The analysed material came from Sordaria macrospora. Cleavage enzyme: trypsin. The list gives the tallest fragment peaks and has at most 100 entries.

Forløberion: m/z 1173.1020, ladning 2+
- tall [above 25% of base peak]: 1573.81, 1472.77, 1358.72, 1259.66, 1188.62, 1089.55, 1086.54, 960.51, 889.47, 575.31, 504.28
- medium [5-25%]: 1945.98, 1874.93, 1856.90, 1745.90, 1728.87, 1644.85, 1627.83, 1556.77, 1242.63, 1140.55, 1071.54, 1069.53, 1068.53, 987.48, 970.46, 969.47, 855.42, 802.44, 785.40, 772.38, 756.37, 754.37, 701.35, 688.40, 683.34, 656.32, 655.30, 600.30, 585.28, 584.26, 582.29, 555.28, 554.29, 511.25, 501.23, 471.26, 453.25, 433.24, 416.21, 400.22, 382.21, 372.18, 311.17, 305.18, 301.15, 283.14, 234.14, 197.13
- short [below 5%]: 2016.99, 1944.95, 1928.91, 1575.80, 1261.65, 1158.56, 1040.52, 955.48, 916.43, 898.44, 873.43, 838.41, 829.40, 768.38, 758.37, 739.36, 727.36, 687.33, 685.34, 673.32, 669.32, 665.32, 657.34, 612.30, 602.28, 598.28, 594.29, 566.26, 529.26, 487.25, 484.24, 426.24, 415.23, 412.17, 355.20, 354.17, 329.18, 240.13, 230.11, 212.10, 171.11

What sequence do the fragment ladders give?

Charge 2+ and m/z 1173.1020 put the neutral mass of the precursor at 2344.189 Da.

y ladder, starting at 19.018 for water plus a proton, read from the C-terminus:
y2 234.14: +215.12 = a gap that fits K + S (order open)
y3 305.18: +71.04 = A
y4 433.24: +128.06 = Q
y5 504.28: +71.04 = A
y6 575.31: +71.03 = A
y7 688.40: +113.09 = L/I
y8 802.44: +114.04 = N
y9 889.47: +87.03 = S
y10 960.51: +71.04 = A
y11 1089.55: +129.04 = E
y12 1188.62: +99.07 = V
y13 1259.66: +71.04 = A
y14 1358.72: +99.06 = V
y15 1472.77: +114.05 = N
y16 1573.81: +101.04 = T
y17 1644.85: +71.04 = A
y18 1745.90: +101.05 = T
y19 1874.93: +129.03 = E
y20 1945.98: +71.05 = A
From the last y ion to the intact peptide (MH+): 399.22 = residues not identified by this step

b series, read from the N-terminus, starting from a proton (1.007):
b2 171.11: +170.10 = a gap that fits A + V, or G + L/I (order open)
b4 329.18: +158.07 = a gap that fits A + S, or G + T (order open)
b5 400.22: +71.04 = A
b6 471.26: +71.04 = A
b7 600.30: +129.04 = E
b8 701.35: +101.05 = T
b9 772.38: +71.03 = A
b10 873.43: +101.05 = T
b11 987.48: +114.05 = N
b12 1086.54: +99.06 = V

Together the steps give {170.10}{158.07}AAETATNVAVEASNLAAQA{215.12}, with each open stretch written as its mass. Leu and Ile weigh the same, so both are written L.

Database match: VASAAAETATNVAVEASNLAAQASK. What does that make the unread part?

170.10: VA, 170.106 by calculation
158.07: SA, 158.069 by calculation
215.12: SK, 215.127 by calculation
Peptide mass: 2344.187 Da (calculated).

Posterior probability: 99%
What each peak is:
ion	m/z
y2 +SK	234.14
y3 +A	305.18
y4 +Q	433.24
y5 +A	504.28
y6 +A	575.31
y7 +L	688.40
y8 +N	802.44
y9 +S	889.47
y10 +A	960.51
y11 +E	1089.55
y12 +V	1188.62
y13 +A	1259.66
y14 +V	1358.72
y15 +N	1472.77
y16 +T	1573.81
y17 +A	1644.85
y18 +T	1745.90
y19 +E	1874.93
y20 +A	1945.98
b2 +VA	171.11
b4 +SA	329.18
b5 +A	400.22
b6 +A	471.26
b7 +E	600.30
b8 +T	701.35
b9 +A	772.38
b10 +T	873.43
b11 +N	987.48
b12 +V	1086.54
y4-H2O	415.23
y4-NH3	416.21
y5-NH3	487.25
y11-H2O	1071.54
y13-NH3	1242.63
y16-NH3	1556.77
y17-NH3	1627.83
y18-NH3	1728.87
b3-H2O	240.13
b4-H2O	311.17
b5-H2O	382.21
b6-H2O	453.25
b7-H2O	582.29
b8-H2O	683.34
b9-H2O	754.37
b10-H2O	855.42
b11-H2O	969.47
b12-H2O	1068.53
b12-NH3	1069.53
b13-NH3	1140.55
ASA-H2O internal	212.10
ASA internal	230.11
ASAA internal	301.15